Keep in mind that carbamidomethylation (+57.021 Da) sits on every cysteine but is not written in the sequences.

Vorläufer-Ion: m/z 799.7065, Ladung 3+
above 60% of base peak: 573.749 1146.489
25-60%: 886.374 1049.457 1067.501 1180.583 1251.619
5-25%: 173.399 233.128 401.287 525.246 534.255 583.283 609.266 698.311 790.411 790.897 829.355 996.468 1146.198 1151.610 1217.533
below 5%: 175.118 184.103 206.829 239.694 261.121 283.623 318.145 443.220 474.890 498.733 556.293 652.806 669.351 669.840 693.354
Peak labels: 175.12 is y1 +R, 583.28 is y5, 698.31 is y6 +D, 829.36 is y7 +M, 886.37 is y8 +G, 1146.49 is y10 +PY, 573.75 is y10^2, 1217.53 is y11 +A, 609.27 is y11^2, 443.22 is b4, 556.29 is b5 +L, 693.35 is b6 +H, 996.47 is b9 +SDT, 498.73 is b9^2, 1067.50 is b10 +A, 534.26 is b10^2, 1180.58 is b11 +I, 1251.62 is b12 +A, 525.25 is b10-18^2, 233.13 is internal-PY-28, 261.12 is internal-PY, 318.15 is internal-PYG
Possible identities:
* DVEVLHSDTAIAPYGMDTYGSR (near certain)
Modifications: none | Molecular formula: C103H157N27O37S | Explained intensity: 79% | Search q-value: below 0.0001 | Organism: Ferrimicrobium acidiphilum | Precursor neutral mass: 2396.098 Da | Specificity: one end was not made by the enzyme | Order taken from the database: D1-V4, S7-T9, P13-Y14, T18-S21

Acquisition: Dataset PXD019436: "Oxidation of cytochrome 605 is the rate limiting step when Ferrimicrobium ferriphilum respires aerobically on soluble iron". Origin (species): Ferrimicrobium acidiphilum DSM 19497. The sample: run type: fraction series; strain: DSM 19497; material: cells; fraction: basic reverse phase fraction 07. The proteins underwent trypsin digestion. Setup: Orbitrap Fusion, HCD.